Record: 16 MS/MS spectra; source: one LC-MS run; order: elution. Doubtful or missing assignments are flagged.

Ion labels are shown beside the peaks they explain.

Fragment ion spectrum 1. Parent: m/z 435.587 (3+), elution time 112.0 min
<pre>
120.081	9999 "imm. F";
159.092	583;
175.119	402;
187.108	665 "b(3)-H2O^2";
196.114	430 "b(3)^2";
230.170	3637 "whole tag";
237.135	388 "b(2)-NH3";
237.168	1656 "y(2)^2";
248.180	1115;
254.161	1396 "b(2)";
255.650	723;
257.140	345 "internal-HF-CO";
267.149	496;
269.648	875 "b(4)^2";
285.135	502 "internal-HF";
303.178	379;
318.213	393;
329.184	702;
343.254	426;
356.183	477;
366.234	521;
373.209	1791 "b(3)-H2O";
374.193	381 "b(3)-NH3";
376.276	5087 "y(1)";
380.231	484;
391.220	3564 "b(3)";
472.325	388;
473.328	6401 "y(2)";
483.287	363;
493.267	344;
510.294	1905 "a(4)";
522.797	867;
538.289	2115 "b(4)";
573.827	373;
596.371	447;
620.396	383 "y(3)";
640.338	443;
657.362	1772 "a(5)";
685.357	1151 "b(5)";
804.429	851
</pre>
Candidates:
  RPHFFFPK(tmt) 99%
Bonds covered: 6 of 7
Protein: Clusterin (CLU, P10909)
Species: Homo sapiens

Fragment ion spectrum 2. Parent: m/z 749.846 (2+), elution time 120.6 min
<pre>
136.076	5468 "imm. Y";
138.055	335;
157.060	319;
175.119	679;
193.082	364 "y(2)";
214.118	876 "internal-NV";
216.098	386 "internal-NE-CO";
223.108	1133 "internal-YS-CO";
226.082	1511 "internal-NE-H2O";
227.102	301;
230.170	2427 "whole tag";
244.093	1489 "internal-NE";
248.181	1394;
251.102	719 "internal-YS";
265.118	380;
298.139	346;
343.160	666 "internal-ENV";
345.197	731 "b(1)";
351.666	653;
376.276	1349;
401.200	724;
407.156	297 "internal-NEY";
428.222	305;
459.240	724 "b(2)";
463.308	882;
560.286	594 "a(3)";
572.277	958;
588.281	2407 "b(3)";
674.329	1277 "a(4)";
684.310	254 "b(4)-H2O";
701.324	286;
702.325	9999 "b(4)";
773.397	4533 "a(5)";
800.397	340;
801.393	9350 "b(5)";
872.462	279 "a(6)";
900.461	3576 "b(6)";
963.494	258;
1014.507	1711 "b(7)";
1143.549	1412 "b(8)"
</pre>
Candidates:
  (tmt)-DNENVVNEYSS 99%
Bonds covered: 9 of 10
Protein: Fibrinogen beta chain (FGB, P02675)
Species: Homo sapiens
Specificity: one end was not made by the enzyme

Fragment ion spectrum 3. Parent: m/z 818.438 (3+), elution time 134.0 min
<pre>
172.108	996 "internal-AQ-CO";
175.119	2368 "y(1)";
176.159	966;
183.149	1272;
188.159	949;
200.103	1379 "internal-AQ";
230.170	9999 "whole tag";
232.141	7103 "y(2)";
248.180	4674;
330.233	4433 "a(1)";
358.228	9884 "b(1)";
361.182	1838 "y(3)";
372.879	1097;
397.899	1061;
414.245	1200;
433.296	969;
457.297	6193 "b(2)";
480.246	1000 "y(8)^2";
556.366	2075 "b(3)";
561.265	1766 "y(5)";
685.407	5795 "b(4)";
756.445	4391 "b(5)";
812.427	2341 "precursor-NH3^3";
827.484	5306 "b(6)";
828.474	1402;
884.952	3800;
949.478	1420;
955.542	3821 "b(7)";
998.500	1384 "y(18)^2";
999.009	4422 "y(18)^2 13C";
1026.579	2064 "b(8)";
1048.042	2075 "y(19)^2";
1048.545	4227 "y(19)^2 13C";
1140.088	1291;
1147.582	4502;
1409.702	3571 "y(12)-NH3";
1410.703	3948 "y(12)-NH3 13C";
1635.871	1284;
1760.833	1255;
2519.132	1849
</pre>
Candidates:
  (tmt)-QVVEAAQAPIQERLEAEEGR picked at isotope +1 98%
Bonds covered: 13 of 19
Protein: Ladinin-1 (LAD1, O00515)
Species: Homo sapiens

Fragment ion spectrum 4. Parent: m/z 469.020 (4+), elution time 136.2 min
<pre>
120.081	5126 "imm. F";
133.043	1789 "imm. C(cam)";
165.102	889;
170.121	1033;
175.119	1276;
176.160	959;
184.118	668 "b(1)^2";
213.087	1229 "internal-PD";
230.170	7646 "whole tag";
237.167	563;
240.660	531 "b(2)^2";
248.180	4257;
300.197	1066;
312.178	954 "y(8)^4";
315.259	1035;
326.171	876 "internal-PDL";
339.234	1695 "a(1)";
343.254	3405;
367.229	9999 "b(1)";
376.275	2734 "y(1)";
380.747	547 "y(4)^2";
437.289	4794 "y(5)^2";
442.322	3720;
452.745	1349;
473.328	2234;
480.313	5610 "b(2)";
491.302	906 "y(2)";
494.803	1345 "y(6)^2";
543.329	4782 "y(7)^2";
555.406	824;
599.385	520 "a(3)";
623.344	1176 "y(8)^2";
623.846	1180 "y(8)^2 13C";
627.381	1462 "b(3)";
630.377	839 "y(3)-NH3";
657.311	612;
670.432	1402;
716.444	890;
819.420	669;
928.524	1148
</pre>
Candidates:
  (tmt)-HLFC(cam)PDLLRDK(tmt) picked at isotope +1 99%
Bonds covered: 9 of 10
Protein: Peroxisomal 2,4-dienoyl-CoA reductase [(3E)-enoyl-CoA-producing] (DECR2, Q9NUI1)
Species: Homo sapiens

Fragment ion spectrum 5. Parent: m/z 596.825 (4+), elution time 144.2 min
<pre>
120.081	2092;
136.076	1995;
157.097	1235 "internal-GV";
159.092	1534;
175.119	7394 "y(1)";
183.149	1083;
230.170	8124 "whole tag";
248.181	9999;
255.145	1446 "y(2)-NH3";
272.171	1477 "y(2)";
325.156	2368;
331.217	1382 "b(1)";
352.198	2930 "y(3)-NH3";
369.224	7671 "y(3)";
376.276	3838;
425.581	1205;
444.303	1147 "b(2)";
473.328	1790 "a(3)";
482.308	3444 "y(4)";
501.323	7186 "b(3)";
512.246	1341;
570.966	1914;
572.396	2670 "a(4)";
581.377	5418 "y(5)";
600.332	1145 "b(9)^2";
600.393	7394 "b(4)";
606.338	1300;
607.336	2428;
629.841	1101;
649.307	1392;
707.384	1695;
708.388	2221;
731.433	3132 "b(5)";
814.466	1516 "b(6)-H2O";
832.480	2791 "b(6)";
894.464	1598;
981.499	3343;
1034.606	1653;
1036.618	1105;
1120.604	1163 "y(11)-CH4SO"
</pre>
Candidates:
  (tmt)-TIGVMTMVHGDNM(ox)GLVLPPR picked at isotope +1 80%
  (tmt)-TIGVMTM(ox)VHGDNMGLVLPPR picked at isotope +1 5%
  other 15%
Protein: Bifunctional glutamate/proline--tRNA ligase (EPRS1, P07814)
Species: Homo sapiens

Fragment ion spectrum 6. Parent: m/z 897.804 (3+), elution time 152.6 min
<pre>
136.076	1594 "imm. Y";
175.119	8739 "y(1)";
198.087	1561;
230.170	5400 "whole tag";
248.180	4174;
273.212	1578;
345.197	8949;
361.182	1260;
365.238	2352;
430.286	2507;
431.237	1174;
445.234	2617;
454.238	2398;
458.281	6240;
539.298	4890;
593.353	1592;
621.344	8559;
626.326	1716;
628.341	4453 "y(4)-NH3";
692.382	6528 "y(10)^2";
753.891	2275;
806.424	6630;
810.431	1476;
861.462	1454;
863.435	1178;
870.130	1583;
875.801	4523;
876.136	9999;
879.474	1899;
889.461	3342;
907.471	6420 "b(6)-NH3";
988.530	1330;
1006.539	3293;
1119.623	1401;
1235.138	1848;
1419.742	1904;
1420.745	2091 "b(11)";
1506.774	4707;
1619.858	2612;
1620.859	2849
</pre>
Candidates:
  (tmt)-WNPPSLPNGN(deam)LSYYIVRWQR picked at isotope +1 30%
  (tmt)-WNPPSLPN(deam)GNLSYYIVRWQR picked at isotope +1 5%
  other 65%

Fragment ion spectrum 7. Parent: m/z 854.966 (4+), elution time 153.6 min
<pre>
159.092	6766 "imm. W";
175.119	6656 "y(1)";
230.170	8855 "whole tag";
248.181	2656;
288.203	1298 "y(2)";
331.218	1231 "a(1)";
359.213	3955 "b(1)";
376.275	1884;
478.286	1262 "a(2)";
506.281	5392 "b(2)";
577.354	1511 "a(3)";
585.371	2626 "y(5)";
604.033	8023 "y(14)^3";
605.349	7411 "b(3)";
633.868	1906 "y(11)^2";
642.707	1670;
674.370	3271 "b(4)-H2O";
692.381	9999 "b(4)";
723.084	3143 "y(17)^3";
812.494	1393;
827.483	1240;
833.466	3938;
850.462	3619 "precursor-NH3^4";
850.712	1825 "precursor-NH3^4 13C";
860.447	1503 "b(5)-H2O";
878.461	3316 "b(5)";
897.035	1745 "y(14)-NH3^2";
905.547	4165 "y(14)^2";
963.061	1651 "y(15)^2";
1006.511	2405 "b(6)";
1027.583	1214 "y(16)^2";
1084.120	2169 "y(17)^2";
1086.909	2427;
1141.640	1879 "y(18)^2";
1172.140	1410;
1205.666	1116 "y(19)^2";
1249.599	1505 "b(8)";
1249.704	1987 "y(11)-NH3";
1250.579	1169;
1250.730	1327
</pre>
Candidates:
  (tmt)-EFVSWQQDLEDSVK(tmt)PTQQARPTVIR picked at isotope +1 99%
Bonds covered: 15 of 24
Protein: 5'-AMP-activated protein kinase subunit beta-2 (PRKAB2, O43741)
Species: Homo sapiens

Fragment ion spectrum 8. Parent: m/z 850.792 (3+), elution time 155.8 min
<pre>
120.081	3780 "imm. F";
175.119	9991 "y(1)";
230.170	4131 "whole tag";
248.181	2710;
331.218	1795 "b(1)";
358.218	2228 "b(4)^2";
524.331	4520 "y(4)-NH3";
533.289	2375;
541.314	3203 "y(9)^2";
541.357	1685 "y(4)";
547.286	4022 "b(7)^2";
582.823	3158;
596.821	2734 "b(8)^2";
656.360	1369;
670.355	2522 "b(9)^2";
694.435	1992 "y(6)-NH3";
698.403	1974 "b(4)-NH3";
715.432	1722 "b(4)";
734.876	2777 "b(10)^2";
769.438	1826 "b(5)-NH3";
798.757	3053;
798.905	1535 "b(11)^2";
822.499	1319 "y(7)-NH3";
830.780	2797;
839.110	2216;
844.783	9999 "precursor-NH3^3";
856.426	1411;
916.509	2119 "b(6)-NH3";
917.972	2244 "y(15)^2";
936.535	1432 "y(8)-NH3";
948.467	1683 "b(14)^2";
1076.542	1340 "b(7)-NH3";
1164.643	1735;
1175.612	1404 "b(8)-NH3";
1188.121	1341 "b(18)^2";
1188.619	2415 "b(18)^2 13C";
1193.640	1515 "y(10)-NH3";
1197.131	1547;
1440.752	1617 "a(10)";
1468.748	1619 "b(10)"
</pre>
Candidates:
  (tmt)-TIRDAFC(cam)VFEQNQGLPLRR picked at isotope +1 99%
Bonds covered: 10 of 18
Protein: Amine oxidase [copper-containing] 3 (AOC3, Q16853)
Species: Homo sapiens

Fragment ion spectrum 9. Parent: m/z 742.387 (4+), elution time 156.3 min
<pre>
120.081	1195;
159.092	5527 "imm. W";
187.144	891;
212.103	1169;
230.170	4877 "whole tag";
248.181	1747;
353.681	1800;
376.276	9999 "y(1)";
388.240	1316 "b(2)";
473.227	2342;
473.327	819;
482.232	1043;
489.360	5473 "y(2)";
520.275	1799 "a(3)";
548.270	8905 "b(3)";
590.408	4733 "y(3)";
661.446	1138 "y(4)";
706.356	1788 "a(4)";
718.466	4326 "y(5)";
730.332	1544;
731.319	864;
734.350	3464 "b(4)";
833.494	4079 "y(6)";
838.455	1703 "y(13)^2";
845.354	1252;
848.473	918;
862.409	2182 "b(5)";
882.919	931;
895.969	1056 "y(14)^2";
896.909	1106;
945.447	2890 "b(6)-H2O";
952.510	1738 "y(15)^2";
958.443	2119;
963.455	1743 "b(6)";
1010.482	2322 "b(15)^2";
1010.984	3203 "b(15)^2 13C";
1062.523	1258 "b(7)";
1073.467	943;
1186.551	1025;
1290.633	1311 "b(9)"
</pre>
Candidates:
  (tmt)-GTC(cam)WQTVIDGRC(cam)EININ(deam)GATLK(tmt) picked at isotope +1 90%
Bonds covered: 15 of 21
Protein: Fibrillin-1 (FBN1, P35555)
Species: Homo sapiens

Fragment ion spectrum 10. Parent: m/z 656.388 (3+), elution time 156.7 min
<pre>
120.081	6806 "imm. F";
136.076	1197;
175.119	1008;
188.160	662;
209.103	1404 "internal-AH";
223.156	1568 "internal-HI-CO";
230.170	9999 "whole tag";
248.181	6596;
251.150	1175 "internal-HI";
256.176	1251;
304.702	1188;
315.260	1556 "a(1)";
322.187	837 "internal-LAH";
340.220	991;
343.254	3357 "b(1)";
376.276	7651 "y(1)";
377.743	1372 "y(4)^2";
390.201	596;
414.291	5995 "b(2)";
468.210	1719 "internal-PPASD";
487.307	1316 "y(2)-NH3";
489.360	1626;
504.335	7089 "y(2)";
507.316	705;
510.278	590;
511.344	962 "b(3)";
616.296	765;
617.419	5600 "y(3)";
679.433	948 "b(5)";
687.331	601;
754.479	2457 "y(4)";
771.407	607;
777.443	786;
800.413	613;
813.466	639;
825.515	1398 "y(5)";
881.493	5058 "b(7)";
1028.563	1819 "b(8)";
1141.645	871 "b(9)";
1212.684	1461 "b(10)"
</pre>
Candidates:
  (tmt)-IAPPASDFLAHIQK(tmt) picked at isotope +1 99%
Bonds covered: 11 of 13
Protein: Integrin alpha-X (ITGAX, P20702)
Species: Homo sapiens

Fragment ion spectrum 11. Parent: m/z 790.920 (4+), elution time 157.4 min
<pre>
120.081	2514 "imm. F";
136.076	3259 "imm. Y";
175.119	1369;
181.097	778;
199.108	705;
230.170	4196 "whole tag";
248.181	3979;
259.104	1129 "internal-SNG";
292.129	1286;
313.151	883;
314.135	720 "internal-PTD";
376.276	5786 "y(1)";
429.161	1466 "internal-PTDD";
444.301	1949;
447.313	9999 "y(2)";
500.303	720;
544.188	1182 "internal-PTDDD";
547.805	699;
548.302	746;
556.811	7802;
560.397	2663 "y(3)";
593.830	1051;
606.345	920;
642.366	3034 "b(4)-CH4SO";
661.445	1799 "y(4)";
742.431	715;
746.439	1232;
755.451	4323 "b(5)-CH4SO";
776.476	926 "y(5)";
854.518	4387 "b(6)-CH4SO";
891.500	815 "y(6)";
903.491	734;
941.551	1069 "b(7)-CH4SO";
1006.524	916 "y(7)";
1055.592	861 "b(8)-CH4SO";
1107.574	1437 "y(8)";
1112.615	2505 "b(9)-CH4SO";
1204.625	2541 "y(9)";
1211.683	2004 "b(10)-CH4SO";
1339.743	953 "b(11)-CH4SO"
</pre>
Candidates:
  (tmt)-LM(ox)SELVSNGVQIYQFPTDDDTIAK(tmt) picked at isotope +2 70%
  (tmt)-LM(ox)SELVSN(deam)GVQIYQFPTDDDTIAK(tmt) picked at isotope +1 20%
Protein: Septin-10 (SEPTIN10, Q9P0V9)
Species: Homo sapiens

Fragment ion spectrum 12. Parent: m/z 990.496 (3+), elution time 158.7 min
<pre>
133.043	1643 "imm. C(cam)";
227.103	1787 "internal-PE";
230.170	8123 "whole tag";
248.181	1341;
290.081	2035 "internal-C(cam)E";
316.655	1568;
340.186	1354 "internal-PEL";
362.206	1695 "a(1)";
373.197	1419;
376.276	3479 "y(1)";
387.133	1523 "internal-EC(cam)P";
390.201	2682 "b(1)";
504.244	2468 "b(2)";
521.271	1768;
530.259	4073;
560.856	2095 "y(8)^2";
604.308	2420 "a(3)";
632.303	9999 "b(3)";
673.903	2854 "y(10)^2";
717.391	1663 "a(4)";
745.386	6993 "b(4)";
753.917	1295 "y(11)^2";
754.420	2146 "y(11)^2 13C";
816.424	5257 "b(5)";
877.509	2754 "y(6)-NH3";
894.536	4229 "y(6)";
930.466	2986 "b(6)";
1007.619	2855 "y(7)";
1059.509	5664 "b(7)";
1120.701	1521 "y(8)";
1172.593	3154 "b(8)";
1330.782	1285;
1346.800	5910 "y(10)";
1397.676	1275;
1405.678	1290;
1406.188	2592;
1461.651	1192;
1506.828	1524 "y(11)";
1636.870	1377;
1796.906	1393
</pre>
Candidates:
  (tmt)-C(cam)NQIANELC(cam)EC(cam)PELLGSAFRK(tmt) picked at isotope +2 90%
Bonds covered: 14 of 20
Protein: Glutamate--cysteine ligase catalytic subunit (GCLC, P48506)
Species: Homo sapiens

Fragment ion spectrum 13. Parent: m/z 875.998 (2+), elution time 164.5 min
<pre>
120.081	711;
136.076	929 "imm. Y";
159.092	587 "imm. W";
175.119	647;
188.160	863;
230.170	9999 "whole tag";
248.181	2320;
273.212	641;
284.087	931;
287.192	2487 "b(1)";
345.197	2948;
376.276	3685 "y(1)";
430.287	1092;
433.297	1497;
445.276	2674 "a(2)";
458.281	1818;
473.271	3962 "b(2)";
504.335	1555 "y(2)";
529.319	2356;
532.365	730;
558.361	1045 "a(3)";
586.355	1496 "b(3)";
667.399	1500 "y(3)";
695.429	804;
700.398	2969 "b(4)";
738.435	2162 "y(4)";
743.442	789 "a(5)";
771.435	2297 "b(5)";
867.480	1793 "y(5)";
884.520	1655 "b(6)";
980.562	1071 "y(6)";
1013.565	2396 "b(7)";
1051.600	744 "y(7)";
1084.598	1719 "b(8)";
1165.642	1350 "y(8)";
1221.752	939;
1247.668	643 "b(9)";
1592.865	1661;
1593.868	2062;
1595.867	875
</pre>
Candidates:
  (tmt)-GWINALEAYQK(tmt) 99%
Bonds covered: 10 of 10
Protein: Cytosolic non-specific dipeptidase (CNDP2, Q96KP4)
Species: Homo sapiens
Specificity: one end was not made by the enzyme

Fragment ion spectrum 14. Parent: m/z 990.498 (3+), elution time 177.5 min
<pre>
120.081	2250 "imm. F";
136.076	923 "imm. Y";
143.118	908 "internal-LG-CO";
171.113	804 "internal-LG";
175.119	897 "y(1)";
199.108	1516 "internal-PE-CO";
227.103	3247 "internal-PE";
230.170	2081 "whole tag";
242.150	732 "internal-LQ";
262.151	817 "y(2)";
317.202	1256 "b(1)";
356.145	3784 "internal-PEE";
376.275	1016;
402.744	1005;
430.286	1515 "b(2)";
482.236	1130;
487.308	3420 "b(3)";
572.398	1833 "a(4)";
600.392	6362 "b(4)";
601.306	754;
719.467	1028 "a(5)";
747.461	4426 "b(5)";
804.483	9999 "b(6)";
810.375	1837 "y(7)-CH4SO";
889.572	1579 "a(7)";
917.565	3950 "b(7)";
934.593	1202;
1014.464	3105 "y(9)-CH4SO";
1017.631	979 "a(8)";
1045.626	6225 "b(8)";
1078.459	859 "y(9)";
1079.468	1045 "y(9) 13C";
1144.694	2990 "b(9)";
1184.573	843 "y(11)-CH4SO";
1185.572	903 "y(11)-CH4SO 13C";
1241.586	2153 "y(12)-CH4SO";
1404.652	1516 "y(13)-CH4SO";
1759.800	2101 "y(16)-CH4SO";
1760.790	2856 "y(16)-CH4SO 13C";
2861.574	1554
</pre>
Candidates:
  (tmt)-SLGLFGLQVPEEYGGLGFSNTM(ox)YSR picked at isotope +2 98%
Bonds covered: 12 of 24
Protein: Complex I assembly factor ACAD9, mitochondrial (ACAD9, Q9H845)
Species: Homo sapiens

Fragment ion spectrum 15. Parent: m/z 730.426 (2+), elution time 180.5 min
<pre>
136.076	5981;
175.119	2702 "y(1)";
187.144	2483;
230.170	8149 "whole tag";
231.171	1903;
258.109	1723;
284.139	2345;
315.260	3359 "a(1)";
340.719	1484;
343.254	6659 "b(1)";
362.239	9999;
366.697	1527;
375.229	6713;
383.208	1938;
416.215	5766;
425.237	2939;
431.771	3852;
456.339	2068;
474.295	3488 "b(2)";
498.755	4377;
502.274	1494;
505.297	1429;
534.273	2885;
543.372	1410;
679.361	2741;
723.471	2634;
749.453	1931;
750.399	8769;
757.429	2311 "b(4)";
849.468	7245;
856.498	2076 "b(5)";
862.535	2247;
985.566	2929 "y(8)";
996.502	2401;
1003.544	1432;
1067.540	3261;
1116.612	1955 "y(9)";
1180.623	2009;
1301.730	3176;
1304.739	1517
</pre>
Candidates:
  (tmt)-LMPWVLAMIR picked at isotope +1 90%
Bonds covered: 5 of 9
Protein: Glutathione S-transferase theta-1 (GSTT1, P30711)
Species: Homo sapiens

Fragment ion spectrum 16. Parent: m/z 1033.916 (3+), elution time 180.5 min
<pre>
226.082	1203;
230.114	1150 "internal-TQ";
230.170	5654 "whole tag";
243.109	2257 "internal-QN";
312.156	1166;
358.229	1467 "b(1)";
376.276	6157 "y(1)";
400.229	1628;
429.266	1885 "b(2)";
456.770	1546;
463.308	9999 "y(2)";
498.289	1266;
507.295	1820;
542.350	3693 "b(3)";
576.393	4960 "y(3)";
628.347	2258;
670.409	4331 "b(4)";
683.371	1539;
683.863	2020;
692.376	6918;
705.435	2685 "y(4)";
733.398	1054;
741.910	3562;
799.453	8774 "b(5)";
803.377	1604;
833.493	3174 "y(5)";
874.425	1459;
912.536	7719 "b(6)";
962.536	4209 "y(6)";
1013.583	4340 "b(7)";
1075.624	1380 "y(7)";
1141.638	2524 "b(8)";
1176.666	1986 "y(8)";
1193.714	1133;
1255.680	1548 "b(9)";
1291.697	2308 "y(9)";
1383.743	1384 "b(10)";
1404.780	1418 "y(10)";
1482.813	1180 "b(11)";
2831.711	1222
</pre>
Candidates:
  (tmt)-QALQELTQNQVVLLDTLEQEISK(tmt) picked at isotope +1 99%
Bonds covered: 21 of 22
Protein: Biogenesis of lysosome-related organelles complex 1 subunit 6 (BLOC1S6, Q9UL45)
Species: Homo sapiens

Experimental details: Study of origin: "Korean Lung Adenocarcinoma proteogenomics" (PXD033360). The specimen is from Homo sapiens. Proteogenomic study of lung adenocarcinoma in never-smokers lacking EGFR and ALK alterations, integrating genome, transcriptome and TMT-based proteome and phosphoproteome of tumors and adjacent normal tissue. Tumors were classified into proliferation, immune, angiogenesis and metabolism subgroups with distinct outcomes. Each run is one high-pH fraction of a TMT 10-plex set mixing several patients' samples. Recorded for this sample: material: lung tissue; clinical group: never-smoker lung adenocarcinoma without EGFR or ALK alteration; extract: tryptic peptides, high-pH reversed-phase fraction, global proteome; fraction: 19. Cleaved with trypsin. The measurements used Q Exactive as the mass spectrometer and HCD for fragmentation.